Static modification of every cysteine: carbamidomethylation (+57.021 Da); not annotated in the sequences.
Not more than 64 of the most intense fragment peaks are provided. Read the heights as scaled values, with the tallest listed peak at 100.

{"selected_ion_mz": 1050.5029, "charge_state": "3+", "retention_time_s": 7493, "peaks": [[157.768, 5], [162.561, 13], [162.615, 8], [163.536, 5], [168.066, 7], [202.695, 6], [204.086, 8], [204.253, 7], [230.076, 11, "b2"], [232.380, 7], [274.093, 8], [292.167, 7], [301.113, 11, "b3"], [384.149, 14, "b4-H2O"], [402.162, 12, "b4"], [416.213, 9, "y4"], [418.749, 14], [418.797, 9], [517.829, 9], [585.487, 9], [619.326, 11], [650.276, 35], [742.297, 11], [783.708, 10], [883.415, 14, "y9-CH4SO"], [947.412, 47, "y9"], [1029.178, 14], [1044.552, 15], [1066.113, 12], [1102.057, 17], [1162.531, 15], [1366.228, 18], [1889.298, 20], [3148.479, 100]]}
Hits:
  DNATLAQLLQDKLDAYKADDPTM(ox)GEGPDK | 60%

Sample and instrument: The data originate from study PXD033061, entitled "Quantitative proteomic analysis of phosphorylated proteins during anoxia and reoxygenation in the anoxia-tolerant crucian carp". The sample derives from Carassius carassius. Conditions of this sample: material: brain; extract: phosphopeptides (TiO2 enrichment). The enzyme used for digestion was trypsin. Acquisition was done on Q Exactive.